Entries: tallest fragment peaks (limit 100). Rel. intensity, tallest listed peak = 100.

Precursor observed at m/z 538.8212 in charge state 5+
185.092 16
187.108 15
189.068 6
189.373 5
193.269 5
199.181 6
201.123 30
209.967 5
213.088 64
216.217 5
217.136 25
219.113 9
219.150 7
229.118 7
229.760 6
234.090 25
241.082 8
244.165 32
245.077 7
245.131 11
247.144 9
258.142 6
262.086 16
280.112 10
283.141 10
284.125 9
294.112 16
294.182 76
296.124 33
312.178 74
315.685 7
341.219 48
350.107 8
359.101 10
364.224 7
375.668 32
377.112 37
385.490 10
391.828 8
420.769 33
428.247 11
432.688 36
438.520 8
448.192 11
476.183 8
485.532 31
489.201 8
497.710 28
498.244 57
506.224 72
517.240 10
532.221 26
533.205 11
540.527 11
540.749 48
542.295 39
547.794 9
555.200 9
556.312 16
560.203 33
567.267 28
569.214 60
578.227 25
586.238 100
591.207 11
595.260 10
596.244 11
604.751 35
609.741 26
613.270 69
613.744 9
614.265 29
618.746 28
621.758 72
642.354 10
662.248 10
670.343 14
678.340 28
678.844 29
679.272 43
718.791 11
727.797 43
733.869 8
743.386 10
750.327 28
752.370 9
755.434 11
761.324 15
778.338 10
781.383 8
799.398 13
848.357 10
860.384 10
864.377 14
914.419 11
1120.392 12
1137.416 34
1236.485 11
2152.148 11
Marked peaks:
185.092 → int. PD-CO
201.123 → int. EV-CO
213.088 → int. PD
229.118 → int. EV
234.090 → a2
245.077 → int. DE
262.086 → b2
284.125 → int. PDA
312.178 → y2
359.101 → b3-H2O
375.668 → y6++
377.112 → b3
432.688 → y7++
476.183 → b4
485.532 → y12+++
497.710 → y8-NH3++
498.244 → y4
506.224 → y8++
517.240 → int. C(cam)KEV
533.205 → int. DEC(cam)K
560.203 → b9-H2O++
569.214 → b9++
586.238 → y9++
591.207 → b5
595.260 → y5-H2O
596.244 → y5-NH3
609.741 → b10-H2O++
613.270 → y5
618.746 → b10++
621.758 → y10++
679.272 → y11++
718.791 → y12-H2O++
727.797 → y12++
750.327 → y6
864.377 → y7
1120.392 → b9-NH3
1137.416 → b9
1236.485 → b10
First choice: C(cam)TDVDEC(cam)KEVPDAC(cam)FNHN(deam)GEHR (very high, 99%)
Modified residues: carbamidomethylation on C1, carbamidomethylation on C7, carbamidomethylation on C14 and deamidation on N18 | Molecular formula: C107H160N34O42S3 | Calculated mass: 2689.0591 Da | Precursor mass error: +3.9 ppm | Matched intensity: 55% | Source protein: Thrombospondin-1 (THBS1, P07996) | Protein positions: 586-607 | Organism: Homo sapiens | Precursor neutral mass: 2689.070 Da | Residues whose order the peaks leave open: C1-T2, E6-E9, G19-E20, H21-R22

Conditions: The sample was obtained from Homo sapiens. The sample: material: peripheral blood mononuclear cell nuclear extract; treatment: none (nuclear proteome); extract: nuclear extract, FASP digest; method: label-free, SAX fractionation; fraction: SAX pH 4. Fragmentation technique: HCD.